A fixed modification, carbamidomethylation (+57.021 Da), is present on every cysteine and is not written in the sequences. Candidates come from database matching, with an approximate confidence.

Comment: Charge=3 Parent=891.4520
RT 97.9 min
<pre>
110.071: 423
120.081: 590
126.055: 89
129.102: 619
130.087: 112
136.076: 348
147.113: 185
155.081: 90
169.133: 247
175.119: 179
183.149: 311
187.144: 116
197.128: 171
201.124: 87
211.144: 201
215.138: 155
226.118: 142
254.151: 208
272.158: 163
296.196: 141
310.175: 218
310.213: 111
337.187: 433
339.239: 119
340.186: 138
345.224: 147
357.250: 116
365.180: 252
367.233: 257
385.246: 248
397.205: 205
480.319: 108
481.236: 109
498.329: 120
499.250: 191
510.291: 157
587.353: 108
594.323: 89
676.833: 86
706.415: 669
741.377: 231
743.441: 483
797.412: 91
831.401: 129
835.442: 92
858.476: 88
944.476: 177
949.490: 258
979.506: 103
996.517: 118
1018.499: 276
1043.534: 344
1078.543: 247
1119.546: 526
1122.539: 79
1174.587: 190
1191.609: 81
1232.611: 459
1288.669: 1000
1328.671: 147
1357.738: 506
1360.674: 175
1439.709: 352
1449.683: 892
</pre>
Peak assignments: 175.119 y(1) | 345.224 y(3) | 587.353 y(5) | 743.441 y(7) | 1232.611 y(22)²⁺ | 365.180 b(4) | 337.187 a(4) | 110.071 Imm-H
Ranked matches:
1. [-17.0265]-QPGVIDSHLVM[+15.9949]HQLTCNGVLEGIR	0.90
Theoretical neutral mass: 2671.3210 Da
Precursor mass error: +4.9 ppm
Intensity explained: 16%
Species: Apis mellifera
Measured neutral mass: 2671.334 Da

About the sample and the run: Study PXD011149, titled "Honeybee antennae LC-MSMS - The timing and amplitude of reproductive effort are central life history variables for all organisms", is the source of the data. This one is from Apis mellifera. The study asks why honey bees selected for royal jelly production raise far more queens, focusing on sensory differences in nurse bees. Antennal proteomes of nurse bees from unselected Italian bees and royal jelly bees (3 colonies each) were compared by label-free quantification. Proteins were digested with trypsin. Data were collected on Q Exactive.